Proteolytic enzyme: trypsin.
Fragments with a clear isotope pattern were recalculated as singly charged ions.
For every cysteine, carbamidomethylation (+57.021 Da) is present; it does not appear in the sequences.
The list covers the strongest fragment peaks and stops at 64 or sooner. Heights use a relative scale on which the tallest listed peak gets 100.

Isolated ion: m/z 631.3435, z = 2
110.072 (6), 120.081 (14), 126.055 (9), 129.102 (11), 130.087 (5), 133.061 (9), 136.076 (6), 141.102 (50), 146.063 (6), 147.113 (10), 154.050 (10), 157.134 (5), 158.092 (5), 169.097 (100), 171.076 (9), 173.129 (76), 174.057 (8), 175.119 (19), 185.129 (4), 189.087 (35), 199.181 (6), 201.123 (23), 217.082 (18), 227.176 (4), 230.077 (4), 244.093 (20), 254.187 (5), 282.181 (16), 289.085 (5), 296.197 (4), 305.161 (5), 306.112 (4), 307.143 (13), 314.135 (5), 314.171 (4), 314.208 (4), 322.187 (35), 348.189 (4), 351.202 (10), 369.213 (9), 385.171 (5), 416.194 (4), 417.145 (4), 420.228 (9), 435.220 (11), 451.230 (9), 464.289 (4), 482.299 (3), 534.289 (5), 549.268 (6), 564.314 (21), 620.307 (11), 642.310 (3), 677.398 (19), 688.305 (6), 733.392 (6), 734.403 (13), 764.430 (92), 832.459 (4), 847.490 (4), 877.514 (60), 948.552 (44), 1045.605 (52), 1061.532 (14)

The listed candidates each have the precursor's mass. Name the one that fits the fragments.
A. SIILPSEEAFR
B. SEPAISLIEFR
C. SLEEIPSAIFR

SEPAISLIEFR, option B. A count of matched b and y ions gives 4 for A, 12 for B and 3 for C.

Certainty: 0.99
Marked peaks: y1 175.119; y2 322.187; y3 451.230; y4 564.314; y5 677.398; y6 764.430; y7 877.514; y8 948.552; y9 1045.605; b2 217.082; b3 314.135; b4 385.171; y1-NH3 158.092; y2-NH3 305.161; a2 189.087; internal-PA-CO 141.102; internal-AI-CO 157.134; internal-PA 169.097; internal-IS-CO 173.129; internal-AI 185.129; internal-LI-CO 199.181; internal-IS 201.123; internal-LI 227.176; internal-PAI 282.181; internal-ISL-H2O 296.197; internal-ISL 314.208; internal-PAIS 369.213; internal-PAISL 482.299; imm(F) 120.081